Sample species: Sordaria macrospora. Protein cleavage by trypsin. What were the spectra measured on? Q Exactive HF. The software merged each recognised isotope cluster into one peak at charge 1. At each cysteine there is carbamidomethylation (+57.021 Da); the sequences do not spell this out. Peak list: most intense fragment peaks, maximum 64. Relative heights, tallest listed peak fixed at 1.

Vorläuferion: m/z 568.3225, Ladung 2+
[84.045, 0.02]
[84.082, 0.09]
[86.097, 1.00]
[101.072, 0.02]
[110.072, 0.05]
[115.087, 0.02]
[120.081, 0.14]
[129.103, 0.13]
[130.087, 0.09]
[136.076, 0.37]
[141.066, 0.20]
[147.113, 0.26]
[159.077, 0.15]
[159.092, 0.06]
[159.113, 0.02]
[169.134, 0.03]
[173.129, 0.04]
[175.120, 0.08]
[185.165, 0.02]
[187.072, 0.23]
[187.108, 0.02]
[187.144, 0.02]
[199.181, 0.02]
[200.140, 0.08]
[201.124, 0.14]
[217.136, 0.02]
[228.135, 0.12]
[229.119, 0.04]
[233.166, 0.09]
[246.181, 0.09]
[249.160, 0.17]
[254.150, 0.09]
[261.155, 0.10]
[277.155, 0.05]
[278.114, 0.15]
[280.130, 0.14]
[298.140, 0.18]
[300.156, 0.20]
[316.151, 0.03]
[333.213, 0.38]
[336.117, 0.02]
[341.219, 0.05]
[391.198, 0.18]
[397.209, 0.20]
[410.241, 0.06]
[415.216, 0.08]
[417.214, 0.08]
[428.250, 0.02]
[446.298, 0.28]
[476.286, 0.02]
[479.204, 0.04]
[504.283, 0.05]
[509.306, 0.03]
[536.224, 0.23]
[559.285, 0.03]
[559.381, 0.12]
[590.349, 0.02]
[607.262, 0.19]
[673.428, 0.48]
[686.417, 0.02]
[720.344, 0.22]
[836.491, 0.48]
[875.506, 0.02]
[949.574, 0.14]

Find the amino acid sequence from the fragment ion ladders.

The uncharged mass of the precursor at m/z 568.3225 (2+) is 1134.630 Da.

The y series goes from the C-terminus, and its starting value is water plus a proton (19.018):
y1 147.113: +128.095 = K
y2 246.181: +99.068 = V
y3 333.213: +87.032 = S
y4 446.298: +113.085 = L/I
y5 559.381: +113.083 = L/I
y6 673.428: +114.047 = N
y7 836.491: +163.063 = Y
y8 949.574: +113.083 = L/I
From the final y ion to the whole peptide (MH+): 186.06 = a gap that fits W, or A + D, or E + G (order open)

b ladder, read from the N-terminal end, beginning with a proton (1.007):
b 187.072: +186.065 = a gap that fits W, or A + D, or E + G (order open)
b 300.156: +113.084 = L/I

The steps fix [186.065]LYNLLSVK, where a mass stands for residues that they leave open. I and L are not distinguished.

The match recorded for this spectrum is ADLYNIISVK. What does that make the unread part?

The gap of 186.065 is AD, calculated 186.064.
The peptide's calculated mass is 1134.628 Da.

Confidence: 99%
Matched peaks: y(1) = 147.113, y(2) = 246.181, y(3) = 333.213, y(4) = 446.298, y(5) = 559.381, y(6) = 673.428, y(7) = 836.491, y(8) = 949.574, b(2) = 187.072, b(3) = 300.156, y(1)-H2O = 129.103, y(1)-NH3 = 130.087, a(2) = 159.077, internal SV-CO = 159.113, internal IS-CO = 173.129, internal SV = 187.108, internal NI-CO = 200.140, internal IS = 201.124, internal NI = 228.135, internal DL = 229.119, internal LY-CO = 249.160, internal LY = 277.155, internal YN = 278.114, internal NII = 341.219, internal LYN = 391.198, internal NIIS = 428.250, internal LYNI = 504.283, immonium K-NH3 = 84.082, immonium L/I = 86.097, immonium Y = 136.076